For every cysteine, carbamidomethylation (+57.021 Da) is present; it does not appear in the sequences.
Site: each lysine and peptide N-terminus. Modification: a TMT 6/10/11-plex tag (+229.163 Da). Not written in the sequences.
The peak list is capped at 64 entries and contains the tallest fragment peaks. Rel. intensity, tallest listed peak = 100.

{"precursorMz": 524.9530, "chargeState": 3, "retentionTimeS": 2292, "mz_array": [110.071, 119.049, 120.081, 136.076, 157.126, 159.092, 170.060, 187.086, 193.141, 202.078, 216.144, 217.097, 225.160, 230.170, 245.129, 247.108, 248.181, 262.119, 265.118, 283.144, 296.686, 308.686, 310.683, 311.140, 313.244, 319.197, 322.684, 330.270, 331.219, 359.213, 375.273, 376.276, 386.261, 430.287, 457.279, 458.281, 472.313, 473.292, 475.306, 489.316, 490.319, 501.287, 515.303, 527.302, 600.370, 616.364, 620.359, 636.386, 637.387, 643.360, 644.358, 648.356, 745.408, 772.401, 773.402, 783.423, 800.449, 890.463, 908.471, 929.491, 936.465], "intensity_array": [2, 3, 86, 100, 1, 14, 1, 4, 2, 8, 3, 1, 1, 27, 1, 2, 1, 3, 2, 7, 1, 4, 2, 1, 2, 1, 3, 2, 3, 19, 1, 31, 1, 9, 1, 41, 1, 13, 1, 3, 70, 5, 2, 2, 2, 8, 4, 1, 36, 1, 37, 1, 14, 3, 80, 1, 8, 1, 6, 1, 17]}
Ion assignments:
| m/z | ion |
|---|---|
| 376.276 | y1 +K |
| 490.319 | y2 +N |
| 637.387 | y3 +F |
| 319.197 | y3^2 |
| 800.449 | y4 +Y |
| 929.491 | y5 +E |
| 359.213 | b1 +E |
| 458.281 | b2 +V |
| 644.358 | b3 +W |
| 773.402 | b4 +E |
| 936.465 | b5 +Y |
| 473.292 | y2-NH3 |
| 620.359 | y3-NH3 |
| 310.683 | y3-NH3^2 |
| 783.423 | y4-NH3 |
| 331.219 | a1 |
| 430.287 | a2 |
| 616.364 | a3 |
| 745.408 | a4 |
| 908.471 | a5 |
| 262.119 | FN internal |
| 283.144 | YF-CO internal |
| 311.140 | YF internal |
| 120.081 | F immonium |
| 136.076 | Y immonium |
| 159.092 | W immonium |
| 230.170 | cleaved tag |
Candidate: EVWEYFNK
Conf.: high
Modifications: only the fixed ones | Precursor mass error: -1.1 ppm | Share of listed intensity explained: 90% | Cleavages seen: 7 of 7 | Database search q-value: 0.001 | Observed mass: 1571.837 Da

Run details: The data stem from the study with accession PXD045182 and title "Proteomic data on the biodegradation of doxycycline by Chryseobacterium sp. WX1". Biological source: Chryseobacterium sp. P567. Sample details: strain: WX1; material: cells; time: 24 h; medium: doxycycline degradation medium. The proteins had been digested by trypsin. Spectra from Orbitrap Exploris 480, fragmentation method HCD.